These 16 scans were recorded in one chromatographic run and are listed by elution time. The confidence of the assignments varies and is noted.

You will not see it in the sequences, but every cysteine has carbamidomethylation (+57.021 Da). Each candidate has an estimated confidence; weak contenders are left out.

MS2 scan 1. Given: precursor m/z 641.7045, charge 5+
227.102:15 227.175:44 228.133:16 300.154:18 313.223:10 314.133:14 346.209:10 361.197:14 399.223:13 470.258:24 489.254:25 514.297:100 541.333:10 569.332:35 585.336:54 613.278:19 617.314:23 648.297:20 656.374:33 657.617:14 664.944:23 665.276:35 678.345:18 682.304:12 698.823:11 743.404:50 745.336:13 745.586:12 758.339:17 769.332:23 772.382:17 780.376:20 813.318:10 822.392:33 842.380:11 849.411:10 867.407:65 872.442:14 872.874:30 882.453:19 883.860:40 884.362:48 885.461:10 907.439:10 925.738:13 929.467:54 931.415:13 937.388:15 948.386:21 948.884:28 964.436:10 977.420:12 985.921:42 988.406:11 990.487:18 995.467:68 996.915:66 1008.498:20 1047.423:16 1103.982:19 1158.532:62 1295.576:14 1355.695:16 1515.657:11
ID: ILSVENDKVLTPEGGDGYHYQSYQQWR, carrying a sodium ion in place of a proton (+21.982 Da) at an undetermined site
Reliability: fairly high, 90%
Other possibilities: none found
Fragment annotation: 361.197 [y2+ +WR]; 489.254 [y3+ +Q]; 617.314 [y4+ +Q]; 780.376 [y5+ +Y]; 867.407 [y6+ +S]; 995.467 [y7+ +Q]; 1158.532 [y8+ +Y]; 1295.576 [y9+ +H]; 648.297 [y9++]; 1515.657 [y11+ +GY]; 758.339 [y11++]; 883.860 [y14++ +GGD[Cation:Na]]; 948.386 [y15++ +E]; 996.915 [y16++ +P]; 664.944 [y16+++]; 1047.423 [y17++ +T]; 1103.982 [y18++ +L]; 931.415 [y23+++]; 964.436 [y24+++ +V]; 227.175 [b2+ +IL]; 988.406 [y16-NH3++]; 882.453 [b8-NH3+]; 227.102 [int(PE)]; 665.276 [y16+++ isotope]; 884.362 [y14++ isotope]; 948.884 [y15++ isotope]

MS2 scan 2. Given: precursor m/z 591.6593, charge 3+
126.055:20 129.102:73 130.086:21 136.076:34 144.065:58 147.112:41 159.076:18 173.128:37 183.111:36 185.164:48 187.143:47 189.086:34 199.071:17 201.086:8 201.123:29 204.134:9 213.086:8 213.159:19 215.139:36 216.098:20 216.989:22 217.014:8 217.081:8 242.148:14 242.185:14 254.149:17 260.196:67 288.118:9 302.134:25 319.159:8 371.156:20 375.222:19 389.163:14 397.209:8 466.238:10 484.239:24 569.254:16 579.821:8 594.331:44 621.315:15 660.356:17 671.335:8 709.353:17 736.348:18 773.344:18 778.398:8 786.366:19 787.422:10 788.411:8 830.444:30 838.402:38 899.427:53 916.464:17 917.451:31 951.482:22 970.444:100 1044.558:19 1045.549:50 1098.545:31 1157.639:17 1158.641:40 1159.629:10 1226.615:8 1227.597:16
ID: ISAETIIKEQGLDN[Deamidated]LK
Reliability: high, 99%
Other possibilities: none found
Fragment annotation: 147.112 [y1+ +K]; 260.196 [y2+ +L]; 375.222 [y3+ +N[Deamidated]]; 660.356 [y6+ +GLD]; 788.411 [y7+ +Q]; 917.451 [y8+ +E]; 1045.549 [y9+ +K]; 1158.641 [y10+ +I]; 579.821 [y10++]; 830.444 [y15++]; 201.123 [b2+ +IS]; 129.102 [y1-H2O+]; 130.086 [y1-NH3+]; 242.185 [y2-H2O+]; 183.111 [b2-H2O+]; 254.149 [b3-H2O+]; 484.239 [b5-H2O+]; 173.128 [a2+]; 288.118 [int(SAE)]; 302.134 [int(AET)]; 389.163 [int(SAET)]

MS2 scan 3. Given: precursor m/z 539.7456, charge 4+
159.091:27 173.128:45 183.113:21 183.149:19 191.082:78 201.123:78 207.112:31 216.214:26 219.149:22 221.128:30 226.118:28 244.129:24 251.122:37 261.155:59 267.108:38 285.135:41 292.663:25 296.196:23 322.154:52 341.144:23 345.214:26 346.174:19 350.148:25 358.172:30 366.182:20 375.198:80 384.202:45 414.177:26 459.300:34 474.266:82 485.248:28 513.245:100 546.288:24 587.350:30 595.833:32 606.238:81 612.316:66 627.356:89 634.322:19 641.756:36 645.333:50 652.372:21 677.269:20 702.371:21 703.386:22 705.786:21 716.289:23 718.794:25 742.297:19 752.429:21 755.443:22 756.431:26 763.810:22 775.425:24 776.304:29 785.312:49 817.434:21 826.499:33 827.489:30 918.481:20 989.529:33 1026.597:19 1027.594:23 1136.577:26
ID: VFHEVLSMDDAATDLVNNK with a calcium ion in place of two protons (+37.947 Da) (unlocalised)
Reliability: fairly high, 90%
Other possibilities: none found
Fragment annotation: 261.155 [y2+ +NK]; 375.198 [y3+ +N]; 474.266 [y4+ +V]; 587.350 [y5+ +L]; 702.371 [y6+ +D]; 716.289 [y13++]; 384.202 [b3+ +VFH]; 513.245 [b4+ +E]; 612.316 [b5+ +V]; 606.238 [b10++]; 641.756 [b11++ +A]; 677.269 [b12++ +A]; 785.312 [b14++ +TD]; 244.129 [y2-NH3+]; 358.172 [y3-NH3+]; 718.794 [b13-H2O++]; 776.304 [b14-H2O++]; 219.149 [a2+]; 485.248 [a4+]; 414.177 [int(FHE)]

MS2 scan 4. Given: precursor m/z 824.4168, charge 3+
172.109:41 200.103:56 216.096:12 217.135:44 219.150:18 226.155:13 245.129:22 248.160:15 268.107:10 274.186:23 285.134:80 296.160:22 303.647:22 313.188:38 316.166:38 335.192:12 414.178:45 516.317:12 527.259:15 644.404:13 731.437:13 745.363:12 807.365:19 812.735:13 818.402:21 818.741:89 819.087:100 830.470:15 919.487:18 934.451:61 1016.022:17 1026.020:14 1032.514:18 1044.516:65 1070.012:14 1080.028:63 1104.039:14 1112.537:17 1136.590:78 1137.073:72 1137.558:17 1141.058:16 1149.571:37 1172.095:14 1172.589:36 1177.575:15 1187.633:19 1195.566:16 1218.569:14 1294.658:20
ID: QALASNVIDAYVSERPEALSSTK + a sodium ion in place of a proton (+21.982 Da) (site open)
Reliability: low, 40%
Other possibilities: none found
Fragment annotation: 248.160 [y2+ +TK]; 335.192 [y3+ +S]; 1044.516 [y19++]; 1080.028 [y20++ +A]; 1136.590 [y21++ +L]; 1172.095 [y22++ +A]; 200.103 [b2+ +QA]; 313.188 [b3+ +L]; 934.451 [b9+]; 1112.537 [b21++]; 296.160 [b3-NH3+]; 1104.039 [b21-NH3++]; 172.109 [a2+]; 818.402 [parent-H2O+++]; 818.741 [parent-NH3+++]; 1172.589 [y22++ isotope]

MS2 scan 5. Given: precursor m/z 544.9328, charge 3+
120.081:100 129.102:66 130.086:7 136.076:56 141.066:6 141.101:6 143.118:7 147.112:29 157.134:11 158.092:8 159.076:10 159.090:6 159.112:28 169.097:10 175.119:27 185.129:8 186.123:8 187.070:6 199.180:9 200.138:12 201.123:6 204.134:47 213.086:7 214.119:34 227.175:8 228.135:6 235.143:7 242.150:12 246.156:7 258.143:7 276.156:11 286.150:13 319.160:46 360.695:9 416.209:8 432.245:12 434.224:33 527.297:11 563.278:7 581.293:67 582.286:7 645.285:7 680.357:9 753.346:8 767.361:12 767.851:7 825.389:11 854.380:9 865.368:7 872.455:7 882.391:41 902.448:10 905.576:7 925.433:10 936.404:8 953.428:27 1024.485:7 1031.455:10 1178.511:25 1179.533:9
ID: VNLQFEEAVFGTEK + a sodium ion in place of a proton (+21.982 Da) (site open)
Reliability: fairly high, 90%
Other possibilities: none found
Fragment annotation: 147.112 [y1+ +K]; 276.156 [y2+ +E]; 434.224 [y4+ +GT]; 581.293 [y5+ +F]; 680.357 [y6+ +V]; 1031.455 [y9+ +E[Cation:Na]EA]; 1178.511 [y10+ +F]; 767.361 [y13++ +NLQ]; 214.119 [b2+ +VN]; 753.346 [b6+]; 882.391 [b7+ +E]; 953.428 [b8+ +A]; 129.102 [y1-H2O+]; 130.086 [y1-NH3+]; 258.143 [y2-H2O+]; 416.209 [y4-H2O+]; 563.278 [y5-H2O+]; 645.285 [y11-NH3++]; 865.368 [b7-NH3+]; 936.404 [b8-NH3+]; 186.123 [a2+]; 925.433 [a8+]; 141.066 [int(GT-H2O)]; 159.076 [int(GT)]; 200.138 [int(NL-CO)]; 228.135 [int(NL)]; 242.150 [int(LQ)]; 120.081 [imm(F)]

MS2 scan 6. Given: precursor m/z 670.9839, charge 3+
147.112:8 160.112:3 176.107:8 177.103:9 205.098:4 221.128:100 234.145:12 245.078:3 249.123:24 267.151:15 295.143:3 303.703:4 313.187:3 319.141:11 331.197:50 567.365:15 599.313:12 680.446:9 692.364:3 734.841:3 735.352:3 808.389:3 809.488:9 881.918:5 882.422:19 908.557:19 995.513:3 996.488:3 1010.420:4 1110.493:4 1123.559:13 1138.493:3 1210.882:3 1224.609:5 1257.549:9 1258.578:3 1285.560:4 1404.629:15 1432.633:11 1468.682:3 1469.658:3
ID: unidentified

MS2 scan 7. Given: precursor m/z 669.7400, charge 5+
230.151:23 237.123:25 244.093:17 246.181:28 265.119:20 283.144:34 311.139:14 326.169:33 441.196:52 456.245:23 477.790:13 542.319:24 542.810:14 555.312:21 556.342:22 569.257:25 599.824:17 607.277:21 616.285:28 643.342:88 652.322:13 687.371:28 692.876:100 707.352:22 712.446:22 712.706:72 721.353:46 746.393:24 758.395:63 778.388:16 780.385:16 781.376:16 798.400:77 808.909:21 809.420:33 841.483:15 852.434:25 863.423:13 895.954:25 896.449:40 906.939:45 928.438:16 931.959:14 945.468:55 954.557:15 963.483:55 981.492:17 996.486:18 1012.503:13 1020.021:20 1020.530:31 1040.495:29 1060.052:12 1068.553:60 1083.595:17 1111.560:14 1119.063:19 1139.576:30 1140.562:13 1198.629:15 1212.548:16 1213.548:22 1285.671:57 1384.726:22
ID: no reliable match

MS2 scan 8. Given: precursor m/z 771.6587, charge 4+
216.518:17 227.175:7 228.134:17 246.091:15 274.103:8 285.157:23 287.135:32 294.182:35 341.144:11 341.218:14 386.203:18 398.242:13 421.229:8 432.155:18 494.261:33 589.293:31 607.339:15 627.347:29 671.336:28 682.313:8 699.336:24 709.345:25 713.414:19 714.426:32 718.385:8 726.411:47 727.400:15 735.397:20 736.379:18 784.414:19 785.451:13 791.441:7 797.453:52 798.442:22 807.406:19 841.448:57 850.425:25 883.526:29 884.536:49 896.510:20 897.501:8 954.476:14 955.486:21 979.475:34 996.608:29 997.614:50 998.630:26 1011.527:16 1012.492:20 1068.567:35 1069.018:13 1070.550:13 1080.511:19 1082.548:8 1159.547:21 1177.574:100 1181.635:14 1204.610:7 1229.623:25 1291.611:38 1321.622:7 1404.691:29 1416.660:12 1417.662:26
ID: VKNGDIVAVN[Deamidated]GITGQVIINPTEDQIAEFK
Reliability: fairly high, 90%
Other possibilities: none found
Fragment annotation: 294.182 [y2+ +FK]; 494.261 [y4+ +AE]; 607.339 [y5+ +I]; 735.397 [y6+ +Q]; 850.425 [y7+ +D]; 979.475 [y8+ +E]; 1080.511 [y9+ +T]; 1177.574 [y10+ +P]; 589.293 [y10++]; 1291.611 [y11+ +N]; 1404.691 [y12+ +I]; 627.347 [b6+]; 726.411 [b7+ +V]; 797.453 [b8+ +A]; 896.510 [b9+ +V]; 1011.527 [b10+ +N[Deamidated]]; 1068.567 [b11+ +G]; 1181.635 [b12+ +I]; 718.385 [y6-NH3+]; 1159.547 [y10-H2O+]; 227.175 [int(II)]; 228.134 [int(QV)]; 285.157 [int(GQV)]; 287.135 [int(TGQ)]; 341.218 [int(QVI)]; 386.203 [int(TGQV)]

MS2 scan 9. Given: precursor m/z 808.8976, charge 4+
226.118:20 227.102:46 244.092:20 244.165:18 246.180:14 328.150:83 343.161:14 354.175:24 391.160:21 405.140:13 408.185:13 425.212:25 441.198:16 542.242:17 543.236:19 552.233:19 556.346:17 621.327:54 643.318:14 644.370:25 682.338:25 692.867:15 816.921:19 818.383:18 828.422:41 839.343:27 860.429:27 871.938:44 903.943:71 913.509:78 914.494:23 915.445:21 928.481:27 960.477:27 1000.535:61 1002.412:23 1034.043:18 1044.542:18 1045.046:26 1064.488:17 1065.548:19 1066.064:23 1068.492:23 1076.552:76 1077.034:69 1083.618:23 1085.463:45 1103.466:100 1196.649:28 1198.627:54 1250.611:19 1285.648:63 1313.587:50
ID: TPEVDQFYTPLLSSTM[Oxidation]VSDELERPNVVK with a sodium ion in place of a proton (+21.982 Da); the site is not settled
Reliability: low, 40%
Other possibilities: none found
Fragment annotation: 246.180 [y2+ +VK]; 556.346 [y5+ +PNV]; 1083.618 [y9+]; 1198.627 [y10+ +D]; 1285.648 [y11+ +S]; 692.867 [y12++ +V]; 816.921 [y14++ +TM[Oxidation]]; 860.429 [y15++ +S]; 903.943 [y16++ +S]; 960.477 [y17++ +L]; 1065.548 [y19++ +PL]; 328.150 [b3+ +TPE]; 839.343 [b7+]; 1002.412 [b8+ +Y]; 1103.466 [b9+ +T]; 1313.587 [b11+ +PL]; 928.481 [y17-CH4SO++]; 1085.463 [b9-H2O+]

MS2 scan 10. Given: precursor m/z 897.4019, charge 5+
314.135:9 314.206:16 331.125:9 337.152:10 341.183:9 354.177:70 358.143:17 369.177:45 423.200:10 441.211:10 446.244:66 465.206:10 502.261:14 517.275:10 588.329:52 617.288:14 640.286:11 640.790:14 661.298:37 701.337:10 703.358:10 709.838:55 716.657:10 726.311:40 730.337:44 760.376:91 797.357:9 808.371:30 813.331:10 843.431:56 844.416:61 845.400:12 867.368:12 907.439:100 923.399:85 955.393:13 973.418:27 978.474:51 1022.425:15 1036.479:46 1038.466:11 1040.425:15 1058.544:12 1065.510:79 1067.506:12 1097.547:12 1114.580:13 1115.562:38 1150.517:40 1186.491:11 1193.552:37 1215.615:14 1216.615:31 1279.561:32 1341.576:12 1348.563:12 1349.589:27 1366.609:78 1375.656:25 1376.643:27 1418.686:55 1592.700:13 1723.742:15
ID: RQNFDFDLNESPEMPAAEPQQTQSSSEPQQSAFGDWNLR selected as M+1
Reliability: low, 50%
Other possibilities: RQNFDFDLNESPEMPAAEPQ[Deamidated]QTQSSSEPQQSAFGDWNLR (very low, 15%); RQNFDFDLNESPEMPAAEPQQTQ[Deamidated]SSSEPQQSAFGDWNLR (very low, 15%); RQNFDFDLNESPEMPAAEPQQ[Deamidated]TQSSSEPQQSAFGDWNLR (very low, 10%)
A deamidated peptide is hard to tell from a heavier isotope of the unmodified one.
Fragment annotation (first sequence): 588.329 [y4+]; 703.358 [y5+ +D]; 760.376 [y6+ +G]; 907.439 [y7+ +F]; 978.474 [y8+ +A]; 1065.510 [y9+ +S]; 1193.552 [y10+ +Q]; 1418.686 [y12+ +PQ]; 709.838 [y12++]; 661.298 [b5+]; 808.371 [b6+ +F]; 923.399 [b7+ +D]; 1036.479 [b8+ +L]; 1150.517 [b9+ +N]; 1279.561 [b10+ +E]; 640.286 [b10++]; 1366.609 [b11+ +S]; 1592.700 [b13+ +PE]; 1723.742 [b14+ +M]; 701.337 [y12-NH3++]; 1349.589 [b11-NH3+]; 973.418 [b17-NH3++]; 314.135 [int(ESP)]; 331.125 [int(NES)]; 354.177 [int(PQQ)]; 358.143 [int(PEM)]; 369.177 [int(PAAE)]; 441.211 [int(PQQS)]; 640.790 [b10++ isotope]

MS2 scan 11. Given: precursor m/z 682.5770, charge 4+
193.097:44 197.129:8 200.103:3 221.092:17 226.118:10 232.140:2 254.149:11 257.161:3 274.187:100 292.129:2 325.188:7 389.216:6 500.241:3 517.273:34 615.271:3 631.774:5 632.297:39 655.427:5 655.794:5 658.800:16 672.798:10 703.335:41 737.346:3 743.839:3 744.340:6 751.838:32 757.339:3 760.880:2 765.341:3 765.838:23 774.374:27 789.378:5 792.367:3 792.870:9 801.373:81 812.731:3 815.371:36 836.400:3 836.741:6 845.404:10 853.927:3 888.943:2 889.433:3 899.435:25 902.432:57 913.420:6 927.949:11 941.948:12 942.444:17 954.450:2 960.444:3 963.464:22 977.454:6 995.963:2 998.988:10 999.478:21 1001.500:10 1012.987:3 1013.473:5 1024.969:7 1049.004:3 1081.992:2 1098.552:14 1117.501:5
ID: unknown

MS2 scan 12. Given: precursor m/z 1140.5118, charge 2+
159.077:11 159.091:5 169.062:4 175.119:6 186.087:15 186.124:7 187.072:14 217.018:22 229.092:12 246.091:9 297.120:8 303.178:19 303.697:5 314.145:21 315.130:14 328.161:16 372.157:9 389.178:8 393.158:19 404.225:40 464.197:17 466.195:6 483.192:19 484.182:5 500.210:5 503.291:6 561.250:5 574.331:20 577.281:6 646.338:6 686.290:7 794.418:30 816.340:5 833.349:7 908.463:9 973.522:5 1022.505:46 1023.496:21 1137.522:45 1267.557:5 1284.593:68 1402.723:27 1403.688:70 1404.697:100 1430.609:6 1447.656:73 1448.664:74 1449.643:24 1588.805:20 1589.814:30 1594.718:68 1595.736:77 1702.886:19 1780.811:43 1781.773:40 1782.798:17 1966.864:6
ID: NAQ[Deamidated]GQWFYFDNNGYAVTGAR
Reliability: low, 50%
Other possibilities: NAQGQ[Deamidated]WFYFDNNGYAVTGAR (very low, 25%); N[Deamidated]AQGQWFYFDNNGYAVTGAR (very low, 20%)
The doubt is over which residue is modified.
Fragment annotation (first sequence): 175.119 [y1+ +R]; 303.178 [y3+ +GA]; 404.225 [y4+ +T]; 503.291 [y5+ +V]; 574.331 [y6+ +A]; 794.418 [y8+ +GY]; 908.463 [y9+ +N]; 1022.505 [y10+ +N]; 1137.522 [y11+ +D]; 1284.593 [y12+ +F]; 1447.656 [y13+ +Y]; 1594.718 [y14+ +F]; 1780.811 [y15+ +W]; 186.087 [b2+ +NA]; 315.130 [b3+ +Q[Deamidated]]; 372.157 [b4+ +G]; 500.210 [b5+ +Q]; 686.290 [b6+ +W]; 833.349 [b7+ +F]; 1267.557 [y12-NH3+]; 169.062 [b2-NH3+]; 297.120 [b3-H2O+]; 816.340 [b7-NH3+]; 159.077 [int(TG)]; 187.072 [int(Q[Deamidated]G)]; 229.092 [int(NN)]; 159.091 [imm(W)]; 1448.664 [y13+ isotope]

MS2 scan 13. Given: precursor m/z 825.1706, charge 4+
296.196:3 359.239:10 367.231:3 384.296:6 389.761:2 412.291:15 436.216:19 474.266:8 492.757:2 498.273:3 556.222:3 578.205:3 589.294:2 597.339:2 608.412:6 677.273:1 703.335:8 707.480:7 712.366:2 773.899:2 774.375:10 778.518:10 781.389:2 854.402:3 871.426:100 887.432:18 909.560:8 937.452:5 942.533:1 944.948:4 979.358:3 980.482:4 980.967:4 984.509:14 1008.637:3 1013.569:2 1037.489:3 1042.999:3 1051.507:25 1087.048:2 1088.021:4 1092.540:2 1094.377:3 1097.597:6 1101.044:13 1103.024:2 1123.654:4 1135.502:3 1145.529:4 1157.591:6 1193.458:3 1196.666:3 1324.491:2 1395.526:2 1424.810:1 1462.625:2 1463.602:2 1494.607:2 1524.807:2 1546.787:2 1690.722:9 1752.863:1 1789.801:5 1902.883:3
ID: KLGIPVVAMVDTNADPDDIDVIIPANDDAIR and a sodium ion in place of a proton (+21.982 Da), position not fixed by the fragments
Reliability: fairly high, 90%
Other possibilities: none found
Fragment annotation: 359.239 [y3+ +AIR]; 474.266 [y4+ +D]; 589.294 [y5+ +D]; 703.335 [y6+ +N]; 774.375 [y7+ +A]; 871.426 [y8+ +P]; 436.216 [y8++]; 984.509 [y9+ +I]; 492.757 [y9++]; 1097.597 [y10+ +I]; 1196.666 [y11+ +V]; 887.432 [y16++]; 944.948 [y17++ +D]; 1037.489 [y19++ +NA]; 1088.021 [y20++ +T]; 1145.529 [y21++ +D]; 412.291 [b4+]; 608.412 [b6+ +PV]; 707.480 [b7+ +V]; 778.518 [b8+ +A]; 389.761 [b8++]; 909.560 [b9+ +M]; 1008.637 [b10+ +V]; 1123.654 [b11+ +D]; 1524.807 [b15+]; 937.452 [b18++ +PD[Cation:Na]D]; 1051.507 [b20++ +ID]; 1101.044 [b21++ +V]; 1157.591 [b22++ +I]; 854.402 [y8-NH3+]; 296.196 [b6-NH3++]; 1042.999 [b20-NH3++]; 384.296 [a4+]; 367.231 [int(GIPV)]; 498.273 [int(PVVAM)]; 578.205 [int(PD[Cation:Na]DID)]; 597.339 [int(PVVAMV)]; 677.273 [int(PD[Cation:Na]DIDV)]

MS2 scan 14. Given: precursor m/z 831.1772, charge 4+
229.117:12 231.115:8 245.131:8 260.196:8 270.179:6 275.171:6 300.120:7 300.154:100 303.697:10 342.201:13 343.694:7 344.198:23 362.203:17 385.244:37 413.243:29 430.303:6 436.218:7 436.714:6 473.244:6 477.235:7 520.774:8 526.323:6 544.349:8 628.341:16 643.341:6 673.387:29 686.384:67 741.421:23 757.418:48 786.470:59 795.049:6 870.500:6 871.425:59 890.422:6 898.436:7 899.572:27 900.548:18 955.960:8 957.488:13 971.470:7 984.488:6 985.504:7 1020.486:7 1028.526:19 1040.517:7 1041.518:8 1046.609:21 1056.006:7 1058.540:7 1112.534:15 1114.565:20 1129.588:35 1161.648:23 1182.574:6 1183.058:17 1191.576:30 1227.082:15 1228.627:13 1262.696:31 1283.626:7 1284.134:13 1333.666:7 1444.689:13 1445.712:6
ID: LADIIMVLAPDEIQKDIYKDEIAPNLSAGK plus a calcium ion in place of two protons (+37.947 Da), site not determined
Reliability: low, 40%
Other possibilities: none found
Fragment annotation: 275.171 [y3+ +AGK]; 362.203 [y4+ +S]; 686.384 [y7+ +PNL]; 343.694 [y7++]; 757.418 [y8+ +A]; 870.500 [y9+ +I]; 1114.565 [y11+ +DE]; 1191.576 [y21++]; 1227.082 [y22++ +A]; 1283.626 [y23++ +L]; 300.154 [b3+ +LAD]; 413.243 [b4+ +I]; 526.323 [b5+ +I]; 1040.517 [b18++]; 1182.574 [y21-H2O++]; 1183.058 [y21-NH3++]; 385.244 [a4+]; 342.201 [int(DII)]; 344.198 [int(IMV)]; 473.244 [int(DIIM)]; 1284.134 [y23++ isotope]

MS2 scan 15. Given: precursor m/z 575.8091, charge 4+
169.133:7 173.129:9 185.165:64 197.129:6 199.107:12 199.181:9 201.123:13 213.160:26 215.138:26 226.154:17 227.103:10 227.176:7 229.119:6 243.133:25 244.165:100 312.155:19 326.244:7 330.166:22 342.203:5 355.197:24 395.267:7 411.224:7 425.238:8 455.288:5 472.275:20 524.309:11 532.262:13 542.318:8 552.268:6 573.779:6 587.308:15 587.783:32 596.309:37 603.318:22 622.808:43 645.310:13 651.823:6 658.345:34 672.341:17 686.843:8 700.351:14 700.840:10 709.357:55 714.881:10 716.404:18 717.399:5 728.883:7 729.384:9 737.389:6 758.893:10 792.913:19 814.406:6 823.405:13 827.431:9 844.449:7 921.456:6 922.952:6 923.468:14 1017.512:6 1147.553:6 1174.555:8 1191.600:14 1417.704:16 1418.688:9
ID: VILESIEVPEPVIQLMVEPK, carrying a calcium ion in place of two protons (+37.947 Da) at an undetermined site
Reliability: fairly high, 90%
Other possibilities: none found
Fragment annotation: 244.165 [y2+ +PK]; 472.275 [y4+ +VE]; 603.318 [y5+ +M]; 716.404 [y6+ +L]; 844.449 [y7+ +Q]; 1417.704 [y12+]; 709.357 [y12++]; 758.893 [y13++ +V]; 823.405 [y14++ +E]; 923.468 [y16++ +SI]; 213.160 [b2+ +VI]; 326.244 [b3+ +L]; 455.288 [b4+ +E]; 542.318 [b5+ +S]; 1147.553 [b10+]; 226.154 [y2-H2O+]; 355.197 [y3-H2O+]; 827.431 [y7-NH3+]; 651.823 [y11-H2O++]; 700.351 [y12-H2O++]; 700.840 [y12-NH3++]; 814.406 [y14-H2O++]; 524.309 [b5-H2O+]; 185.165 [a2+]; 169.133 [int(VP-CO)]; 173.129 [int(SI-CO)]; 197.129 [int(VP)]; 199.107 [int(EP-CO)]; 199.181 [int(IL-CO)]; 201.123 [int(SI)]; 215.138 [int(LE-CO)]; 227.103 [int(EP)]; 227.176 [int(IL)]; 229.119 [int(EV)]; 243.133 [int(LE)]; 312.155 [int(LES-H2O)]; 330.166 [int(LES)]; 342.203 [int(IEV)]

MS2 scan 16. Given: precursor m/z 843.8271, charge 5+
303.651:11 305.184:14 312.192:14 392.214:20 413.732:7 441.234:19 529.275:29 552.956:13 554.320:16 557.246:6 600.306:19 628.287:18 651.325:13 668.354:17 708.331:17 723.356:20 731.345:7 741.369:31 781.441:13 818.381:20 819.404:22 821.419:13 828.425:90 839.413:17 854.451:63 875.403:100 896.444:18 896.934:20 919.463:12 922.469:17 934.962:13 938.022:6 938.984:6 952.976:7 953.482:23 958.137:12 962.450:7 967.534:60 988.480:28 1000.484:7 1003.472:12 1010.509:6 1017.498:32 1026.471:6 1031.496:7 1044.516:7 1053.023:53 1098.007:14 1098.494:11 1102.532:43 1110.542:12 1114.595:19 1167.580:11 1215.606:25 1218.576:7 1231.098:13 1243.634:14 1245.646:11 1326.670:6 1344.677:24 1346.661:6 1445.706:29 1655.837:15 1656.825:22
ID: FGNTHALILFETPQEALEAIEGGVPITELNIGSMAHSTGK with a sodium ion in place of a proton (+21.982 Da) (unlocalised)
Reliability: fairly high, 90%
Other possibilities: none found
Fragment annotation: 305.184 [y3+ +TGK]; 392.214 [y4+ +S]; 529.275 [y5+ +H]; 600.306 [y6+ +A]; 731.345 [y7+ +M]; 818.381 [y8+ +S]; 875.403 [y9+ +G]; 988.480 [y10+ +I]; 1102.532 [y11+ +N]; 1215.606 [y12+ +L]; 1445.706 [y14+ +TE]; 723.356 [y14++]; 1655.837 [y16+ +PI]; 828.425 [y16++]; 934.962 [y19++ +GGV]; 557.246 [b5+]; 628.287 [b6+ +A]; 741.369 [b7+ +L]; 854.451 [b8+ +I]; 967.534 [b9+ +L]; 1114.595 [b10+ +F]; 1243.634 [b11+ +E]; 1344.677 [b12+ +T]; 896.444 [b16++]; 952.976 [b17++ +L]; 1017.498 [b18++ +E]; 1053.023 [b19++ +A]; 1231.098 [b23++]; 819.404 [y16-H2O++]; 1326.670 [b12-H2O+]; 1044.516 [b19-NH3++]; 312.192 [int(PIT)]; 441.234 [int(PITE)]; 554.320 [int(PITEL)]

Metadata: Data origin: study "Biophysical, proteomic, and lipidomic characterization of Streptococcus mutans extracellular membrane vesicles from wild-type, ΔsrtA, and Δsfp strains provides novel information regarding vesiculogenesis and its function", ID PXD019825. The sample under study is from Streptococcus mutans serotype C. Streptococcus mutans wild type and deletion mutants of sortase A and the 4'-phosphopantetheinyl transferase Sfp were compared. These runs are the proteomes of cytoplasmic membrane preparations from each strain. The design tests how the gene deletions change the membrane proteome. Conditions of this sample: material: cytoplasmic membrane; medium: Terleckyj defined medium; genotype: srtA deletion. For digestion, trypsin was used. Instrument of acquisition: Q Exactive HF.